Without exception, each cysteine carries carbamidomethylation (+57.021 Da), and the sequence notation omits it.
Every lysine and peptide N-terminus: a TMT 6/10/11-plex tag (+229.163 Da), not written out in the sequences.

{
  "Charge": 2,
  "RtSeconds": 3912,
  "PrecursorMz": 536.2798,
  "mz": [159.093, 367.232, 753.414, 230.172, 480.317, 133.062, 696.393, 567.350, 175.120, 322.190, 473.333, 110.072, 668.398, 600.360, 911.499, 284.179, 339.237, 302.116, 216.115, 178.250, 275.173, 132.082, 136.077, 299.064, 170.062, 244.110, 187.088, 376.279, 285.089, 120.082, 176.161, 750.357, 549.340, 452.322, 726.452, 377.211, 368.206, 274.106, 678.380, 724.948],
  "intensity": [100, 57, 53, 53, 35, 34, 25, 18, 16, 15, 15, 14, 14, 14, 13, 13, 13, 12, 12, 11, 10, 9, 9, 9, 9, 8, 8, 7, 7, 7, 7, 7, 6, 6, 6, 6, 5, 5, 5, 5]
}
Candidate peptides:
1. HLSEGWN | near certain, 99%
Mods: only the fixed ones | Mass error: +9.6 ppm | Share of listed intensity explained: 71% | Bonds covered: 6 of 6 | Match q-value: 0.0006 | Protein's organism: Desulfitobacterium hafniense | Precursor neutral mass: 1070.545 Da | Cleavage: one end was not made by the enzyme | Order not shown by the fragments: none
Matched peaks: 133.062: y1+ | 367.232: b1+ | 480.317: b2+ | 567.350: b3+ | 696.393: b4+ | 753.414: b5+ | 377.211: b5++ | 302.116: y2-NH3+ | 549.340: b3-H2O+ | 678.380: b4-H2O+ | 368.206: b5-H2O++ | 339.237: a1+ | 452.322: a2+ | 668.398: a4+ | 216.115: GW-CO internal | 244.110: GW internal | 274.106: SEG internal | 110.072: imm H | 159.093: imm W | 230.172: cleaved tag

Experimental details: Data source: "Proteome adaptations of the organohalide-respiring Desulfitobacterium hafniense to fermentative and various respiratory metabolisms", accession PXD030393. The biological source of the sample is Desulfitobacterium hafniense DCB-2. Sample conditions: strain: DCB-2; material: cells; extract: OFF-Gel peptide fraction; fraction: 04. Cleavage enzyme: trypsin. These are HCD spectra acquired on Orbitrap Fusion Lumos.